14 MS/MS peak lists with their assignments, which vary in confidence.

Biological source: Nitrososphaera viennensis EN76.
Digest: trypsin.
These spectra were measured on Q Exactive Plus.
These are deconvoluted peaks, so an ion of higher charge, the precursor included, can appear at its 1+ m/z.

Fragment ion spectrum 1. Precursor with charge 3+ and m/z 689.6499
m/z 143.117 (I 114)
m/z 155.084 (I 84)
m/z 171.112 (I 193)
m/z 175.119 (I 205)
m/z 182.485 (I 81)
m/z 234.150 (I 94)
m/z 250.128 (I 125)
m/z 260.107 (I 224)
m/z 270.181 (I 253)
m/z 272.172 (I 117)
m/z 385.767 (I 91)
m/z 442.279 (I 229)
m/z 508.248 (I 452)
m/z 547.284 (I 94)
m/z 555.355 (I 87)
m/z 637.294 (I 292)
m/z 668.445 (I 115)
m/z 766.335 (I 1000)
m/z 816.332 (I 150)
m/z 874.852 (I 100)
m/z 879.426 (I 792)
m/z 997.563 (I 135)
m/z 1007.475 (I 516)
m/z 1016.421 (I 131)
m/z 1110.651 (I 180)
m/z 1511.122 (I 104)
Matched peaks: y1 at 175.119, int MQ at 260.107, y4 at 508.248, y5 at 637.294, y6 at 766.335, b8 at 816.332, y7 at 879.426, y8 at 1007.475
Proposed sequence: SAENDIDAIMQLEEGFER
Confidence: 90%
Chemical formula: C86H135N23O34S
Mass error: +0.8 ppm

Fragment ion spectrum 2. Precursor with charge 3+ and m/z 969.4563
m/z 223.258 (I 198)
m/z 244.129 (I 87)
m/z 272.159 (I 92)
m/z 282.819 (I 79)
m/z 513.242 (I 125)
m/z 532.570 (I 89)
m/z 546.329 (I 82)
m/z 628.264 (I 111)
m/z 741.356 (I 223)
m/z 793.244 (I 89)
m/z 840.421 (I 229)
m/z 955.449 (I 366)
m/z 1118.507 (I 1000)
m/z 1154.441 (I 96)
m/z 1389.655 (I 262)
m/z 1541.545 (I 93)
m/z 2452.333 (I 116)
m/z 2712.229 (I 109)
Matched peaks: y2-H2O at 244.129, int GTL at 272.159, y4 at 513.242, y5 at 628.264, y6 at 741.356, y7 at 840.421, y8 at 955.449, y9 at 1118.507, y12 at 1389.655
Proposed sequence: LDKYDMGFFGTLESALYDVIDNHDK
Confidence: 90%
Chemical formula: C131H192N30O43S
Mass error: -0.3 ppm

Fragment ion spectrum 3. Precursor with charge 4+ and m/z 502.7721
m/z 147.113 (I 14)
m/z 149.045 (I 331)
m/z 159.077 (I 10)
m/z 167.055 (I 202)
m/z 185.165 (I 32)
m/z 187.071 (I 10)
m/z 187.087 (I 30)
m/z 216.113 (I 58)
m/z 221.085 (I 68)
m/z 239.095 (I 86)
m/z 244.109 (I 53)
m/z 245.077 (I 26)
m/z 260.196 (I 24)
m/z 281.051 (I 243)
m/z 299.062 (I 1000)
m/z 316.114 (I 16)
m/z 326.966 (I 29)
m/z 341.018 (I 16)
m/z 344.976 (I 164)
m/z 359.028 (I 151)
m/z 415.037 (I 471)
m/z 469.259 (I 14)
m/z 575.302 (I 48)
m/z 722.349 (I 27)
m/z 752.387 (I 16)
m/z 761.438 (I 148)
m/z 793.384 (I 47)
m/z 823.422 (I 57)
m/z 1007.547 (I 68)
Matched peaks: y1 at 147.113, y2 at 260.196, y5 at 575.302, b6 at 752.387, b7 at 823.422, b9 at 1007.547
Proposed sequence: MRVDHIAIAVNNVDEALK
Confidence: 90%
Chemical formula: C86H146N26O27S
Mass error: +1.1 ppm

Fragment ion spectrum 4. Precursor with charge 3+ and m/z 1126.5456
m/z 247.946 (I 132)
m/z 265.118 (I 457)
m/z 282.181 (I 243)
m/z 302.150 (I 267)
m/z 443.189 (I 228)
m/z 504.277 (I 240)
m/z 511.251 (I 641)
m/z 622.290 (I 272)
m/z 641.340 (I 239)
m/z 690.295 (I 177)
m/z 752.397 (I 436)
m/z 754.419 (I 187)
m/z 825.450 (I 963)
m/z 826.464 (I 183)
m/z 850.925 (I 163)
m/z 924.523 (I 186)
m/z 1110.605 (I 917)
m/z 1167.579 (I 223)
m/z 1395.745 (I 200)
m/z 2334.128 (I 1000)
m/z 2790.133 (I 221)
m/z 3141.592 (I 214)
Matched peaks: a2 at 265.118, int PAL at 282.181, int PFG at 302.150, b4-H2O at 443.189, y4 at 504.277, int PALND at 511.251, y5 at 641.340, y6 at 754.419, y7 at 825.450, y8 at 924.523, y9 at 1110.605, y21++ at 1167.579, y21 at 2334.128
Proposed sequence: EYPALNDAGLPFGMAADSYGNIWVALHTIDR
Confidence: 60%

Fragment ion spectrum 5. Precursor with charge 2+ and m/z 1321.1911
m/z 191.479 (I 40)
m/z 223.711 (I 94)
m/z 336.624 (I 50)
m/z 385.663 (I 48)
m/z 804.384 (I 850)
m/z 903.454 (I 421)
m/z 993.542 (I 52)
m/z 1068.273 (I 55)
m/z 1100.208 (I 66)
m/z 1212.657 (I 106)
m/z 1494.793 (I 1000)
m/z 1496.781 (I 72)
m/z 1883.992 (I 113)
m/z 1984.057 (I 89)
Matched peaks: y6 at 804.384, y7 at 903.454, y10 at 1212.657, y13 at 1494.793, y16 at 1883.992
Proposed sequence: VMNSQVVFELPANPLVVPQMC[Carbamidomethyl]LR
Confidence: 60%

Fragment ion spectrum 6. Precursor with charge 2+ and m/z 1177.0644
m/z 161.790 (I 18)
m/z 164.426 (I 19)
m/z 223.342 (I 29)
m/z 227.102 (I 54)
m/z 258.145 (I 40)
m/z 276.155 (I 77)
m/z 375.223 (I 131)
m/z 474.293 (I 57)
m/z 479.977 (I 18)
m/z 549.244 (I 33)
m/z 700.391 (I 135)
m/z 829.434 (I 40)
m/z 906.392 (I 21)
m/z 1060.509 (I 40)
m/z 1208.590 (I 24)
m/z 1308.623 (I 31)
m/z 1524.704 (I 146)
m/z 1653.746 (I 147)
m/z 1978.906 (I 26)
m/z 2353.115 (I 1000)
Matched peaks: int PE at 227.102, y2-H2O at 258.145, y2 at 276.155, y3 at 375.223, y4 at 474.293, b5 at 549.244, y6 at 700.391, y7 at 829.434, b10 at 1060.509, b12 at 1308.623, b14 at 1524.704, b15 at 1653.746, b18 at 1978.906, p at 2353.115
Proposed sequence: MSSSRPETAIFTTDEPEVVEK
Confidence: 90%
Chemical formula: C100H161N25O38S
Mass error: -0.5 ppm

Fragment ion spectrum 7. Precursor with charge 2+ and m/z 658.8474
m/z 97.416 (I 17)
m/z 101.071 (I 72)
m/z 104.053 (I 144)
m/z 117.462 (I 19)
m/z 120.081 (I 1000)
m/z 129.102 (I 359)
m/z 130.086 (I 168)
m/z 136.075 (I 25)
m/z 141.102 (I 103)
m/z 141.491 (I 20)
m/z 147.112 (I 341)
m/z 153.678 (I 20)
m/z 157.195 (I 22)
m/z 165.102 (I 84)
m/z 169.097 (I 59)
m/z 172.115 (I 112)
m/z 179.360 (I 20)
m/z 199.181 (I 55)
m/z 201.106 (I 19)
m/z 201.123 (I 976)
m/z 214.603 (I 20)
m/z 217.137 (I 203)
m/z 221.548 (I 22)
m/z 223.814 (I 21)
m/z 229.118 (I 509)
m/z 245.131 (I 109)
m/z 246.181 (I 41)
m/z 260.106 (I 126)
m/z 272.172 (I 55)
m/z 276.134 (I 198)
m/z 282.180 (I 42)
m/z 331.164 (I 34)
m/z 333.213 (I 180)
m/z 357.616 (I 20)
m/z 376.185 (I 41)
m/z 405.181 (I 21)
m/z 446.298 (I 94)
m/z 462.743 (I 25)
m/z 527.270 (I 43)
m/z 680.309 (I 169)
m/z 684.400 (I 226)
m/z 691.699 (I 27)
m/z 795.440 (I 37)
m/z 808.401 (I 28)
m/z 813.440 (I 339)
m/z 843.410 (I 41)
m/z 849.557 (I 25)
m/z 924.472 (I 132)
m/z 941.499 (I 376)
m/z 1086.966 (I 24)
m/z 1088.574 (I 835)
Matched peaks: immonium Q at 101.071, immonium F at 120.081, y1-H2O at 129.102, y1-NH3 at 130.086, y1 at 147.112, a2 at 201.123, b2 at 229.118, y2 at 246.181, int FQ at 276.134, y3 at 333.213, b3 at 376.185, y4 at 446.298, y8-NH3++ at 462.743, y6 at 684.400, y7-H2O at 795.440, y7 at 813.440, y8-NH3 at 924.472, y8 at 941.499, y9 at 1088.574
Proposed sequence: DLFQETHLSVK
Confidence: 99%
Chemical formula: C59H93N15O19
Mass error: +2.3 ppm

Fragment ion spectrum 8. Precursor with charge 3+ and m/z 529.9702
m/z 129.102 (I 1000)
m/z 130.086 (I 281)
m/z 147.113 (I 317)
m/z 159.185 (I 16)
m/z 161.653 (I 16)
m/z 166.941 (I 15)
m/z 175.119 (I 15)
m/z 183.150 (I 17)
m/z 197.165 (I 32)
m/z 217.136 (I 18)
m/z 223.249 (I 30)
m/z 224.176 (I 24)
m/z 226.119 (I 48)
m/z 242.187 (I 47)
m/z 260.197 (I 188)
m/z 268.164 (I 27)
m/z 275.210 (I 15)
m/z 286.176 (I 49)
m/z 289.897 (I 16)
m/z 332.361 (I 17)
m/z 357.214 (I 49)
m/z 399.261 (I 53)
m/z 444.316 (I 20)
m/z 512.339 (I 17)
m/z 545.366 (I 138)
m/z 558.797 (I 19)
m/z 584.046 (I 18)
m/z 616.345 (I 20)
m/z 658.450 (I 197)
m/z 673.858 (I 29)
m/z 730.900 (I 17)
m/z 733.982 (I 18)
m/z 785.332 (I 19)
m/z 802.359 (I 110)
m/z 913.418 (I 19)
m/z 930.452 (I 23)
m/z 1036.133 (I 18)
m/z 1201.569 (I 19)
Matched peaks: y1-H2O at 129.102, y1-NH3 at 130.086, y1 at 147.113, b2-H2O at 224.176, b2 at 242.187, y2 at 260.197, int ITA-H2O at 268.164, int ITA at 286.176, b3 at 357.214, int ITAL at 399.261, y4 at 444.316, y5 at 545.366, y11++ at 616.345, y6 at 658.450, y12++ at 673.858, b7-NH3 at 785.332, b7 at 802.359, b8-NH3 at 913.418, b8 at 930.452
Proposed sequence: KLDTDNDKITALIK
Confidence: 99%
Chemical formula: C69H122N18O24
Mass error: +0.5 ppm

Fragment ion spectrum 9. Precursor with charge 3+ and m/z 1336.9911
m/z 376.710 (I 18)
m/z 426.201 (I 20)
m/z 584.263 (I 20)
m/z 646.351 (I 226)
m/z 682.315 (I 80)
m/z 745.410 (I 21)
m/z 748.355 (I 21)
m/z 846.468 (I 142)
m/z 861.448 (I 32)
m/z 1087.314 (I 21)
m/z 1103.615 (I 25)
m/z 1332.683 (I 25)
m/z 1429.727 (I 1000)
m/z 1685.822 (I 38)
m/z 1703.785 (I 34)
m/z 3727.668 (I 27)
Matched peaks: int VYY at 426.201, y13 at 1429.727, b31++ at 1685.822
Proposed sequence: GGFIAWSIM[Oxidation]GDPNASLPTPEPVYYRPMFGAMGKAVHK
Confidence: 60%

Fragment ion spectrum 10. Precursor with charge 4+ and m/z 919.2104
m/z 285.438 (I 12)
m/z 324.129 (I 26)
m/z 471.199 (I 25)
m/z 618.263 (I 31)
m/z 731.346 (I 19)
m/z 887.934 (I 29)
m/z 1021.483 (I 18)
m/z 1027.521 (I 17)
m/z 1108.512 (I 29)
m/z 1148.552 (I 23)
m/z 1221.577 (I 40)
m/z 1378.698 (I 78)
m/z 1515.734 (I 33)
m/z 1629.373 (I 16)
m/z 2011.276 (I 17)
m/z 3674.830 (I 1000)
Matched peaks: y20++ at 1148.552, b12 at 1378.698
Proposed sequence: ITPQERPREGVDIFQFMSSSSSSERPTQHIAR
Confidence: 60%

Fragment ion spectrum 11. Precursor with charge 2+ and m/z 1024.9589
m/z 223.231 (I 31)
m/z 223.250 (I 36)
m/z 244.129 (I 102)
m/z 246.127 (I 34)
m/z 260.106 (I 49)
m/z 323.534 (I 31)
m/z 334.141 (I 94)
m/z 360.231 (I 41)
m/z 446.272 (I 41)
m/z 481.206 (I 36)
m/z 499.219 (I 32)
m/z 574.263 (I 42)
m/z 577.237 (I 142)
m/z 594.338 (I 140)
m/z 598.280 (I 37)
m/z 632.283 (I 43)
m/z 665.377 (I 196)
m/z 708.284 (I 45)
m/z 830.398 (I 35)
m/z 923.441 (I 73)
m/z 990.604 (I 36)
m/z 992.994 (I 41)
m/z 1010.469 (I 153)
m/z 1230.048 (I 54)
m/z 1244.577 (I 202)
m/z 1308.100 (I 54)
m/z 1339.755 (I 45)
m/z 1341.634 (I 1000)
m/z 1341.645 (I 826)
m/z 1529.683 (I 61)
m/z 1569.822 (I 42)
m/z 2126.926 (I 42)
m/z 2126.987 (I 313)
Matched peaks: b3 at 334.141, y10++ at 574.263, b5 at 577.237, b6 at 708.284, y8 at 923.441, y9 at 1010.469, y11 at 1244.577, y12 at 1341.634, y14 at 1529.683
Proposed sequence: AFDWGMPPHSGWGLGYDR
Confidence: 90%
Chemical formula: C95H125N25O25S
Mass error: +1.6 ppm

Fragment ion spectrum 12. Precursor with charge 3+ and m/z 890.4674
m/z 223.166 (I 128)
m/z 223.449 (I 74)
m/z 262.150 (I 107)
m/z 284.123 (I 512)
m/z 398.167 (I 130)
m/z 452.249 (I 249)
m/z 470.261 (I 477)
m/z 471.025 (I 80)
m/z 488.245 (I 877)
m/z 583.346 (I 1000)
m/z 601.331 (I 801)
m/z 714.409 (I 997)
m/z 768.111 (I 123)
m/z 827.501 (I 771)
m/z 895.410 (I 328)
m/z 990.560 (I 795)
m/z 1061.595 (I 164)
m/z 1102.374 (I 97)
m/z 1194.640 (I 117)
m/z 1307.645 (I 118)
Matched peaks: y2 at 262.150, int PAD at 284.123, int NPAD at 398.167, b5-H2O at 452.249, b5 at 470.261, y4 at 488.245, b6 at 583.346, y5 at 601.331, y6 at 714.409, y7 at 827.501, y8 at 990.560, y9 at 1061.595, b12 at 1194.640, y11 at 1307.645
Proposed sequence: SPATLIPETAVNPADMAYIILPESR
Confidence: 90%
Chemical formula: C119H193N29O38S
Mass error: +0.8 ppm

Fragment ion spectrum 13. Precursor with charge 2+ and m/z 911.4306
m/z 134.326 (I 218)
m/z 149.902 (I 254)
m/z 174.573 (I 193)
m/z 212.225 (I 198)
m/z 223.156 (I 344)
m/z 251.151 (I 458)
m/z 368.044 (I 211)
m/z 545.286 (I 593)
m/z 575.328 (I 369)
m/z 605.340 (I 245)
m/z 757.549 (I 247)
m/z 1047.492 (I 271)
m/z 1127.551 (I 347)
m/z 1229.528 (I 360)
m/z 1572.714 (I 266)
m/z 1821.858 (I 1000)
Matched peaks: a2 at 223.156, b2 at 251.151, y4 at 545.286, b6-H2O at 575.328, y10 at 1229.528, p at 1821.858
Proposed sequence: HLGATLHETSDDLC[Carbamidomethyl]PR
Confidence: 60%

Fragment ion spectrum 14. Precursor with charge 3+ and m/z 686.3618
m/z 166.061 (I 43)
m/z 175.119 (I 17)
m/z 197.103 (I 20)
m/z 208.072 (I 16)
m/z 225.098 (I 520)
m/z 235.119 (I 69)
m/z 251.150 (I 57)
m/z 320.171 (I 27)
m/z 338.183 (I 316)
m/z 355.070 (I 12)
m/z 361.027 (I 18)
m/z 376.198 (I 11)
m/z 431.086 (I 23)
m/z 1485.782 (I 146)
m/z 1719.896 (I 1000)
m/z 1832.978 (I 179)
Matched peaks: y1 at 175.119, a2 at 197.103, b2 at 225.098, int PH at 235.119, int HL at 251.150, b3-H2O at 320.171, b3 at 338.183, y13 at 1485.782, y15 at 1719.896, y16 at 1832.978
Proposed sequence: SHLPHPITRIEAAMEQAR
Confidence: 60%